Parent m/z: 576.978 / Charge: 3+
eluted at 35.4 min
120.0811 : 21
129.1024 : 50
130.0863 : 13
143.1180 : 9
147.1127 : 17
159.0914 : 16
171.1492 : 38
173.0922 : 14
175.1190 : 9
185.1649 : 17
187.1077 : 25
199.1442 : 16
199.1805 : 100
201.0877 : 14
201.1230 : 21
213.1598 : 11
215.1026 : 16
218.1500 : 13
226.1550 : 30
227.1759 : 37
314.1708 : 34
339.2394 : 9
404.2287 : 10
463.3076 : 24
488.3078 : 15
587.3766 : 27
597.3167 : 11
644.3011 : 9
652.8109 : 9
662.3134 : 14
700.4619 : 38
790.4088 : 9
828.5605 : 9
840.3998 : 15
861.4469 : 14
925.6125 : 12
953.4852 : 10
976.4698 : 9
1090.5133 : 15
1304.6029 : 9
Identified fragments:
147.1127: y1 +K
218.1500: y2 +A
404.2287: y3 +W
662.3134: y5 +EE
790.4088: y6 +K
861.4469: y7 +A
976.4698: y8 +D
1090.5133: y9 +N
1304.6029: y11 +DV
652.8109: y11++
227.1759: b2 +II
129.1024: y1-H2O
130.0863: y1-NH3
201.1230: y2-NH3
644.3011: y5-H2O
199.1805: a2
314.1708: internal VVD
159.0914: immonium W
Call: IIVVDVNDAKEEWAK
Confidence: very high
Other candidates: none in contention
Mods: none | Formula: C78H125N19O25 | Explained intensity: 51% | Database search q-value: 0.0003 | Observed mass: 1727.912 Da

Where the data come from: Protein digestion was performed with trypsin. The mass spectrometer was Q Exactive.